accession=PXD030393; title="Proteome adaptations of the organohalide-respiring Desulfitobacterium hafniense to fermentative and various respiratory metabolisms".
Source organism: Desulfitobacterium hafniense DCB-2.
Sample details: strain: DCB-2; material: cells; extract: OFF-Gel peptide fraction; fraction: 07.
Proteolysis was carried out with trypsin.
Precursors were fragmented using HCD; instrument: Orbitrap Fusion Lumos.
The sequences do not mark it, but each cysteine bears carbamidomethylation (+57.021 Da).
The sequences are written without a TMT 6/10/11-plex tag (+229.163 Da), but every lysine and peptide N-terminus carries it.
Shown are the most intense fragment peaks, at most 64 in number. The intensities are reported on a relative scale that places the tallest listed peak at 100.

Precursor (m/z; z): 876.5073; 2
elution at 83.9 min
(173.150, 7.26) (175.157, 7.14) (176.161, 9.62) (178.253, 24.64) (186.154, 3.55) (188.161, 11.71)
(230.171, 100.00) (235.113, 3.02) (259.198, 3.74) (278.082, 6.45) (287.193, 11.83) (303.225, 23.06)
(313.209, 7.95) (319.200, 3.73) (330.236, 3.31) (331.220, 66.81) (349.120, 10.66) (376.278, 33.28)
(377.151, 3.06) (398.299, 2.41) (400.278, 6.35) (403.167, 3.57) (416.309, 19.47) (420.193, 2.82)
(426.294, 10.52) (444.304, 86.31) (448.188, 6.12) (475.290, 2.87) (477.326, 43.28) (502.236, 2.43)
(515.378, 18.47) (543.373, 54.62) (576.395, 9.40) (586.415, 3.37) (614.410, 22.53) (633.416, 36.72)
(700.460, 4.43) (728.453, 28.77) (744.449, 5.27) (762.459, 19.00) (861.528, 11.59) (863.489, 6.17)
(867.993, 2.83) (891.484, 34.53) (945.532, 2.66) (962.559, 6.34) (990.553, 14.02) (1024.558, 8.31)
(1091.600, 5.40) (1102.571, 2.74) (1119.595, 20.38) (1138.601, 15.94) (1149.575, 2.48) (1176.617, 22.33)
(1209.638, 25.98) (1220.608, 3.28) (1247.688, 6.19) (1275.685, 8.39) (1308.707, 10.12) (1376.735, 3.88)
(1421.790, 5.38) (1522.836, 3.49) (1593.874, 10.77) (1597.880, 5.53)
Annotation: 230.171 is whole tag, 278.082 is NM[Dioxidation] internal, 303.225 is a1, 331.220 is b1, 349.120 is ANM[Dioxidation] internal, 376.278 is y1, 377.151 is NM[Dioxidation]V internal, 416.309 is a2, 426.294 is b2-H2O, 444.304 is b2, 448.188 is VANM[Dioxidation] internal, 477.326 is y2, 515.378 is a3, 543.373 is b3, 576.395 is y3, 586.415 is a4, 614.410 is b4, 633.416 is y4, 700.460 is a5, 728.453 is b5, 744.449 is y5-H2O, 762.459 is y5, 861.528 is y6, 863.489 is a6, 867.993 is parent-NH3^2+, 891.484 is b6, 962.559 is a7, 990.553 is b7, 1024.558 is y7, 1091.600 is a8, 1102.571 is b8-NH3, 1119.595 is b8, 1138.601 is y8, 1176.617 is b9, 1209.638 is y9, 1247.688 is a10, 1275.685 is b10, 1308.707 is y10, 1376.735 is b11, 1421.790 is y11
Top hit: TLVANM[Dioxidation]VEGVTK
Reliability: probable
Mods: dioxidation on M6 | Chemical formula: C70[13C]8H136N16[15N]2O24S | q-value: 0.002 | From protein: Large ribosomal subunit protein uL6 (rplF, B8G1Y1) | Organism: Desulfitobacterium hafniense